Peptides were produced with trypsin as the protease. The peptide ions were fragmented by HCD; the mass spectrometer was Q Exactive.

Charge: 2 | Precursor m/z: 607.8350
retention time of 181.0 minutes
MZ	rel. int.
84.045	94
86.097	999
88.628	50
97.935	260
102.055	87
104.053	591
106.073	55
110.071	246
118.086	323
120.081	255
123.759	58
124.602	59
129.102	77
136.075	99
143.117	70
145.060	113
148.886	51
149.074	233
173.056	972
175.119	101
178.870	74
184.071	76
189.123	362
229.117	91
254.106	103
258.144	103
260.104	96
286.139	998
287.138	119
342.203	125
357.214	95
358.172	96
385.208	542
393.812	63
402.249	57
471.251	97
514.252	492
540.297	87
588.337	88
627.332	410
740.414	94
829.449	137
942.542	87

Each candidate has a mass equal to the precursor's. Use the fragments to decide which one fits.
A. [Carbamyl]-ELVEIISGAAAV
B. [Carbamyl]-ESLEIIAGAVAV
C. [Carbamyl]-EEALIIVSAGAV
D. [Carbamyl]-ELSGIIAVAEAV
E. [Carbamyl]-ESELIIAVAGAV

Option A.

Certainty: very likely, 90%
Labelled peaks: immonium L/I at 86.10, b2 at 286.14, b1 at 173.06, b3 at 385.21, b4 at 514.25, b5 at 627.33, y2 at 189.12, y1 at 118.09, internal LVE at 342.20, a1 at 145.06, a2 at 258.14, a3 at 357.21, immonium E-H2O at 84.05, b6 at 740.41, internal VE at 229.12, y7 at 588.34, immonium E at 102.06